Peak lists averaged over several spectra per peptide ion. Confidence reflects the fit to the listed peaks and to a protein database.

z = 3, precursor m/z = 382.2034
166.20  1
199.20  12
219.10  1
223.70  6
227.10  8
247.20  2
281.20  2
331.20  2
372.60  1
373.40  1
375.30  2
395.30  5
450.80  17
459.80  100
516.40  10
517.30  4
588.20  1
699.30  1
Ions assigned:
| m/z | ion |
|---|---|
| 331.20 | y2 +RR |
| 223.70 | y3(2+) +D |
| 395.30 | y6(2+) +IDD |
| 459.80 | y7(2+) +E |
| 516.40 | y8(2+) +I |
| 227.10 | b2 +LI |
| 699.30 | b6 |
| 450.80 | y7-H2O(2+) |
| 199.20 | a2 |
Call: LIEIDDDRR - 0.99
PTMs: none; Formula: C47H81N15O18; Theoretical neutral mass: 1143.5884 Da

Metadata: Source species: Schizosaccharomyces pombe. The fragmentation method was CID. Fragment m/z values are accurate only to about 0.5.